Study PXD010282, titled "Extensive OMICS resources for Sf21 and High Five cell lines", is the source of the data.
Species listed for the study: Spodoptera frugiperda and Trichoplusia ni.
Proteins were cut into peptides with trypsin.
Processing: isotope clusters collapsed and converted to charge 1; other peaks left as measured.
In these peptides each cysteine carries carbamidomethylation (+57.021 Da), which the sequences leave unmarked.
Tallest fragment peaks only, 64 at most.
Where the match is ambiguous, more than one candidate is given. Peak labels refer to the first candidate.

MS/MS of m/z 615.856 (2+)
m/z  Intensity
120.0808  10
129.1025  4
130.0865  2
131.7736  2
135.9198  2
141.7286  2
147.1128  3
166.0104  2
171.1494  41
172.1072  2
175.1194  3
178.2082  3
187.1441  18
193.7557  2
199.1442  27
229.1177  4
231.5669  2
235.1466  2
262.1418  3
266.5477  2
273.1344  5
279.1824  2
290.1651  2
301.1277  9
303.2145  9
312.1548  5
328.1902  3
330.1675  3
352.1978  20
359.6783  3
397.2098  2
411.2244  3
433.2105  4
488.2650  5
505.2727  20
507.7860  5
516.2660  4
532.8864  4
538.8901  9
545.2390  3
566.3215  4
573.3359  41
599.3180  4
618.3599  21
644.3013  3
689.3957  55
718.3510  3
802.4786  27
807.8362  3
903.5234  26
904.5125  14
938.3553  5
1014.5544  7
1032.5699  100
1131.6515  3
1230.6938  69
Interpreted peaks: y1+ (147.1128), y2+ (303.2145), y4+ (505.2727), y5+ (618.3599), y6+ (689.3957), y7+ (802.4786), y8+ (903.5234), y9+ (1032.5699), y10++ (566.3215), b2+ (199.1442), b3+ (328.1902), y1-H2O+ (129.1025), y1-NH3+ (130.0865), y9-H2O+ (1014.5544), y9-H2O++ (507.7860), b4-H2O+ (411.2244), a2+ (171.1494), internal VE (229.1177), internal VET-H2O (312.1548), internal VET (330.1675)
Likeliest peptide: VVETLAISDRK
Estimated confidence: high, 99%
Mods: none
Formula: C53H95N15O18
Monoisotopic mass: 1229.6980 Da
Cleavages seen: 9 of 10
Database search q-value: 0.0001
Measured neutral mass: 1229.697 Da
Order not shown by the fragments: S8-D9